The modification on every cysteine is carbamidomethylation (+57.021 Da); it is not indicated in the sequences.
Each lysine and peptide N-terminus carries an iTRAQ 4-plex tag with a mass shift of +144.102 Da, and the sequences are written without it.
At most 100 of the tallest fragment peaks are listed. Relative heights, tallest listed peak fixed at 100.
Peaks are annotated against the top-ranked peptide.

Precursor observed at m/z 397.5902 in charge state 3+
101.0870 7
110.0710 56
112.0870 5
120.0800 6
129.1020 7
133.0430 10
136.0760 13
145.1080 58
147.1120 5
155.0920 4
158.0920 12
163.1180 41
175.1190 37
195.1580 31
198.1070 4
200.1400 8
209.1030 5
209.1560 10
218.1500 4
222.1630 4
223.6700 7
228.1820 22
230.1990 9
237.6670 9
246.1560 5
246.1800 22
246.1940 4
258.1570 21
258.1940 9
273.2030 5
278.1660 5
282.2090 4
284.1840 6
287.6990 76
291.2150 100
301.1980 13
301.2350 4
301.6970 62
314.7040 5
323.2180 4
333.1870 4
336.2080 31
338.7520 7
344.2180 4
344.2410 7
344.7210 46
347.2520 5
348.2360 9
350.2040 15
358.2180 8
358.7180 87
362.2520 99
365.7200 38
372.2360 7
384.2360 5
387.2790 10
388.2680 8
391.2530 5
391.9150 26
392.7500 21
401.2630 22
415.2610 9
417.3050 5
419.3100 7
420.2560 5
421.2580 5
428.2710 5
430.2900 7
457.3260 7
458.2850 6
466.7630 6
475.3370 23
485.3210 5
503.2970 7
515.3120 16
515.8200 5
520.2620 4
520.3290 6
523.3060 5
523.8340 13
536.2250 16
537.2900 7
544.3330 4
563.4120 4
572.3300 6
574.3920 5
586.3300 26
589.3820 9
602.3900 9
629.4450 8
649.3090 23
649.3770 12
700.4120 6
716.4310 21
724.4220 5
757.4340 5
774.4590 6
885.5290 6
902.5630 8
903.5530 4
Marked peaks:
291.2150  y1
362.2520  y2
475.3370  y3
589.3820  y4
774.4590  y6
417.3050  b1
209.1560  b1++
237.6670  b2++
602.3900  b3
301.6970  b3++
716.4310  b4
358.7180  b4++
415.2610  b5++
273.2030  y1-H2O
344.2410  y2-H2O
457.3260  y3-H2O
700.4120  y5-NH3
757.4340  y6-NH3
350.2040  b4-NH3++
574.3920  a3
391.9150  precursor-NH3+++
145.1080  intact tag
Call: KGQNLAK
Confidence: 99%
Chemical formula: C44[13C]9H95N14[15N]3O13 | Intensity explained: 38% | Protein: Vigilin (Hdlbp, Q8VDJ3)

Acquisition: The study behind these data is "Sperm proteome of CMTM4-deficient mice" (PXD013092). In terms of species, the sample is from Mus musculus. Conditions of this sample: material: sperm; itraq mix: Cmtm4 knockout and wild type. The peptides result from digestion with trypsin. Acquired on Q Exactive.